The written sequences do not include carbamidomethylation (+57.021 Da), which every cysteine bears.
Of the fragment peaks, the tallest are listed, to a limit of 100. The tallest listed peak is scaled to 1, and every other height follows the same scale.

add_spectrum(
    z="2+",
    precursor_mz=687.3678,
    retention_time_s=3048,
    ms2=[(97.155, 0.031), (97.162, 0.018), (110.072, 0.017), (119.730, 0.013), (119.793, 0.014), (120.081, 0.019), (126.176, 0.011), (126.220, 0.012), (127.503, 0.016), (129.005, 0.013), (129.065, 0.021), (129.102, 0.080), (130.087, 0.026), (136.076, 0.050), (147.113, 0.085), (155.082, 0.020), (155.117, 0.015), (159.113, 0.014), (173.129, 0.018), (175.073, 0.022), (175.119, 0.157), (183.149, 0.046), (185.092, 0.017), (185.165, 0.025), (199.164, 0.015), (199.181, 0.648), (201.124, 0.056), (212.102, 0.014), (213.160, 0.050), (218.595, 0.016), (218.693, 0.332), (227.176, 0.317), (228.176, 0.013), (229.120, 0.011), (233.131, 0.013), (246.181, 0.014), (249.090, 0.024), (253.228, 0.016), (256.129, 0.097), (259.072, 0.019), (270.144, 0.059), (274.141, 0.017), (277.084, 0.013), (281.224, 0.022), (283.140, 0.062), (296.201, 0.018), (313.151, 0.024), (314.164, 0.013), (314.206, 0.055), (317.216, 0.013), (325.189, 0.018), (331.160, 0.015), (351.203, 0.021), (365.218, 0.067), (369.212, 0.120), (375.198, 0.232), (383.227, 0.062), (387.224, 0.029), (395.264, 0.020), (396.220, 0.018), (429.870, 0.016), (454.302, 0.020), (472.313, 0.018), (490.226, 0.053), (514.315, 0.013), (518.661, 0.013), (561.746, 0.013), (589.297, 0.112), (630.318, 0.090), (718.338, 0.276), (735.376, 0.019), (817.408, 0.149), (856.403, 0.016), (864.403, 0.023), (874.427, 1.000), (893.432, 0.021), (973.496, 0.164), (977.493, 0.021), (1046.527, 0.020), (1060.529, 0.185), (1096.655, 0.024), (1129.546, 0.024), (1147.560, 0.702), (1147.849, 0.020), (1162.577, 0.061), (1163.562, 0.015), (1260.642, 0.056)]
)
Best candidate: ILSSVGVEVDAER
Confidence in the match: near certain
Mods: none
Molecular formula: C58H100N16O22
Theoretical neutral mass: 1372.7198 Da
Error: +0.9 ppm
Share of listed intensity explained: 69%
Bond coverage: 11 of 12
Neutral mass: 1372.721 Da
Order taken from the database: A11-E12
Assignments:
m/z 874.43: y8
m/z 1147.56: y11
m/z 199.18: a2
m/z 227.18: b2
m/z 718.34: y6
m/z 375.20: y3
m/z 1060.53: y10
m/z 973.50: y9
m/z 175.12: y1
m/z 817.41: y7
m/z 589.30: y5
m/z 256.13: internal SSV-18
m/z 383.23: b4-18
m/z 1260.64: y12
m/z 201.12: internal LS
m/z 314.21: b3
m/z 490.23: y4
m/z 387.22: internal LSSV
m/z 1129.55: y11-18
m/z 175.07: internal SS
m/z 173.13: internal LS-28
m/z 274.14: internal SSV
m/z 331.16: internal SSVG
m/z 229.12: internal VE

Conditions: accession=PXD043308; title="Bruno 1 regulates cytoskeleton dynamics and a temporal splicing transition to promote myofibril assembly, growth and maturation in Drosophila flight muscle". The sample was taken from Drosophila melanogaster. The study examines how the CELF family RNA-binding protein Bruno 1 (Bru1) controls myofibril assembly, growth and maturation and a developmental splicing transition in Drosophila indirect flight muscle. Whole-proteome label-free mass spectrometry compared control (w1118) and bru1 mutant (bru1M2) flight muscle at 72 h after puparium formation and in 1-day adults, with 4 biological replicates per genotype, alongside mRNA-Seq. Sample details: material: flight muscle. The enzyme used for digestion was trypsin. Measured on Q Exactive HF (HCD).